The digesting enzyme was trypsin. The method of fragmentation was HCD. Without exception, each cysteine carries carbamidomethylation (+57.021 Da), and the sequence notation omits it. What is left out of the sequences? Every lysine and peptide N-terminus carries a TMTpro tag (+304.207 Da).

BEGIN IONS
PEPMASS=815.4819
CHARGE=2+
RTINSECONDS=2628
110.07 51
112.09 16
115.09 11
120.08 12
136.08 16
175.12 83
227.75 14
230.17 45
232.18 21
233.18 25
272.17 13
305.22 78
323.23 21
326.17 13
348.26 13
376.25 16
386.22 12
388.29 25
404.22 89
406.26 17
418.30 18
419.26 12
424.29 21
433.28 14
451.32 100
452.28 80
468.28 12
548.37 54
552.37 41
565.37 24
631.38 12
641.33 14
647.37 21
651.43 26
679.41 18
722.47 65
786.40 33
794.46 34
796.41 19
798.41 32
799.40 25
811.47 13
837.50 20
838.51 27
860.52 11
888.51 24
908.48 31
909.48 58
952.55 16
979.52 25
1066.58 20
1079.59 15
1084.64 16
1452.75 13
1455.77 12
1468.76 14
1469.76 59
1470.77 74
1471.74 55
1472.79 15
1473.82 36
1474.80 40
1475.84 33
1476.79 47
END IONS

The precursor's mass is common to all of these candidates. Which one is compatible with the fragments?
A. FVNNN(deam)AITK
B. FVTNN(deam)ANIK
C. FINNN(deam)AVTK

The peptide is FINNN(deam)AVTK (C). b and y ions matched in the spectrum: 4 for A, 3 for B and 11 for C.

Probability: 90%
Explained peaks: 120.08: imm F, 305.22: intact tag, 419.26: y_5^2, 424.29: a_1, 451.32: y_1, 452.28: b_1, 552.37: y_2, 565.37: b_2, 651.43: y_3, 679.41: b_3, 722.47: y_4, 837.50: y_5, 908.48: b_5, 979.52: b_6